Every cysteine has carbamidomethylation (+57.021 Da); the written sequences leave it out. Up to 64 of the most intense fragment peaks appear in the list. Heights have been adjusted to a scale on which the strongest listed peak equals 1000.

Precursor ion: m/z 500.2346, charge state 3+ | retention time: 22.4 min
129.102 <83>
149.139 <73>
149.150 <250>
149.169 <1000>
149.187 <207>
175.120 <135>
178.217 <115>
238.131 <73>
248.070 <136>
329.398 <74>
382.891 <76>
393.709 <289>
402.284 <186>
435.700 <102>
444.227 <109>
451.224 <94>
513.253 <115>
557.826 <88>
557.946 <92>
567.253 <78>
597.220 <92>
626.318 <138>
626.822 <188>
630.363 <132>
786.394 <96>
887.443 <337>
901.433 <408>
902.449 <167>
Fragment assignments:
mz,ion
175.120,y1
630.363,y5
887.443,y7
444.227,y7^2
626.318,y10^2
248.070,b2
626.822,y10^2 13C
Proposed sequence: SCNLHPCPETKR - fairly high
Modified residues: only the fixed ones | Molecular formula: C60H99N21O20S2 | Calculated mass: 1497.6817 Da | Precursor error: +0.2 ppm | Matched intensity: 24% | Cleavages seen: 4 of 11 | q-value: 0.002 | Precursor neutral mass: 1497.682 Da | Order not fixed by the main ion series: S1-C2, N3-H5, P6-C7, P8-K11

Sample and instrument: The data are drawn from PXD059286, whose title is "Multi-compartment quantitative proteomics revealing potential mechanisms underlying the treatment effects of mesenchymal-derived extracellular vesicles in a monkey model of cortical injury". The sample was prepared from Macaca mulatta. The proteins were cleaved with trypsin. Fragmentation by HCD; spectra measured on Orbitrap Fusion Lumos.